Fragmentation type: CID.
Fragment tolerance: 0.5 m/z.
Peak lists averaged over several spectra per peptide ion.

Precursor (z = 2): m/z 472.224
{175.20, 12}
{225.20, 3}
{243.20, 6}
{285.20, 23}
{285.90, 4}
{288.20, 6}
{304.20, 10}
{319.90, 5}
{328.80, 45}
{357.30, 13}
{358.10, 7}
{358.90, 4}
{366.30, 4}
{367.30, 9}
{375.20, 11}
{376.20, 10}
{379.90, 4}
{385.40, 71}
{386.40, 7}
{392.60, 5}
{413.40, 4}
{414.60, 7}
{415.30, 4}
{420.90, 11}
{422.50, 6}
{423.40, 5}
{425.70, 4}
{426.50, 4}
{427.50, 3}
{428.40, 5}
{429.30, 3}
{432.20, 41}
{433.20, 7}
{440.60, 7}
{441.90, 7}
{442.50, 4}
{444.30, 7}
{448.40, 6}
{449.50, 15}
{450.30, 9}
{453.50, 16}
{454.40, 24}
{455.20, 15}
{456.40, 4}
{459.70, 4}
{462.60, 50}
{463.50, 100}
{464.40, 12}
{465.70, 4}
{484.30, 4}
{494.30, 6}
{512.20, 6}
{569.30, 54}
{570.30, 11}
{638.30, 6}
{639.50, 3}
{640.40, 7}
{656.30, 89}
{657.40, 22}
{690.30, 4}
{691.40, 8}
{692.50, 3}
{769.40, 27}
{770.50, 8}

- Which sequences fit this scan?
  CALSHQER
Match probability: 99%
Also possible: -

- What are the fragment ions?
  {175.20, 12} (y1+ or b2+)
{225.20, 3} (n/a)
{243.20, 6} (n/a)
{285.20, 23} (y4++)
{285.90, 4} (n/a)
{288.20, 6} (b3+)
{304.20, 10} (y2+)
{319.90, 5} (n/a)
{328.80, 45} (y5++)
{357.30, 13} (n/a)
{358.10, 7} (n/a)
{358.90, 4} (n/a)
{366.30, 4} (n/a)
{367.30, 9} (n/a)
{375.20, 11} (b4+)
{376.20, 10} (n/a)
{379.90, 4} (n/a)
{385.40, 71} (y6++ or b7++)
{386.40, 7} (n/a)
{392.60, 5} (n/a)
{413.40, 4} (n/a)
{414.60, 7} (n/a)
{415.30, 4} (y3-NH3+)
{420.90, 11} (y7++)
{422.50, 6} (n/a)
{423.40, 5} (n/a)
{425.70, 4} (n/a)
{426.50, 4} (n/a)
{427.50, 3} (n/a)
{428.40, 5} (n/a)
{429.30, 3} (n/a)
{432.20, 41} (y3+)
{433.20, 7} (y3+ isotope)
{440.60, 7} (n/a)
{441.90, 7} (n/a)
{442.50, 4} (n/a)
{444.30, 7} (n/a)
{448.40, 6} (n/a)
{449.50, 15} (n/a)
{450.30, 9} (n/a)
{453.50, 16} (n/a)
{454.40, 24} (n/a)
{455.20, 15} (n/a)
{456.40, 4} (n/a)
{459.70, 4} (n/a)
{462.60, 50} (n/a)
{463.50, 100} (prec-H2O++)
{464.40, 12} (n/a)
{465.70, 4} (n/a)
{484.30, 4} (a5+)
{494.30, 6} (b5-H2O+)
{512.20, 6} (b5+)
{569.30, 54} (y4+)
{570.30, 11} (y4+ isotope)
{638.30, 6} (y5-H2O+)
{639.50, 3} (n/a)
{640.40, 7} (b6+)
{656.30, 89} (y5+)
{657.40, 22} (y5+ isotope)
{690.30, 4} (n/a)
{691.40, 8} (n/a)
{692.50, 3} (n/a)
{769.40, 27} (y6+ or b7+)
{770.50, 8} (n/a)

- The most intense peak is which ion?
  For m/z 463.50, the assignment is prec-H2O++: the whole peptide after loss of water.